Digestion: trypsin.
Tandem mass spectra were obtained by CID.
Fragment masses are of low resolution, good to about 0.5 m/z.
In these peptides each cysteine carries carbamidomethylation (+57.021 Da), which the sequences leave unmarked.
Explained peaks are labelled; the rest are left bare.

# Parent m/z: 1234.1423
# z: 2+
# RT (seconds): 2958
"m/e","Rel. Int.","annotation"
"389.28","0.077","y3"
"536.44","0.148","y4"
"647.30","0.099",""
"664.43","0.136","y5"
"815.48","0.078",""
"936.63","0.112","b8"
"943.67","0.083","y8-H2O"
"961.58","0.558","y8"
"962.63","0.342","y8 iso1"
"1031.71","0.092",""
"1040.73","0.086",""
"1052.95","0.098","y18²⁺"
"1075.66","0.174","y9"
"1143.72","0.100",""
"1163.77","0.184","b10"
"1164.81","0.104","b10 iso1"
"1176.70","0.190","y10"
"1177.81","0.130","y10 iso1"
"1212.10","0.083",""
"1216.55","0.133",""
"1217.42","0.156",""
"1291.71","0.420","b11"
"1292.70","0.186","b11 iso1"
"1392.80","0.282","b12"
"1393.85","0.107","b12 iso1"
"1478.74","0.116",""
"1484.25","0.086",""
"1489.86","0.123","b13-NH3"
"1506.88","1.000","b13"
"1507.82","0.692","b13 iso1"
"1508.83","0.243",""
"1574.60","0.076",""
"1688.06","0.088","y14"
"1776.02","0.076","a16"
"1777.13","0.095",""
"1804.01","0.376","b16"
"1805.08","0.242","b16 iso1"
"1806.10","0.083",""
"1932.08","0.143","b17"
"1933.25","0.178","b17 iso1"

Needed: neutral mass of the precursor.
2466.270 Da, where the mass equals 2 times (m/z − 1.00728).

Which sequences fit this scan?
SYLSSIERNLQTNPSIQFLEK
Posterior probability: 99%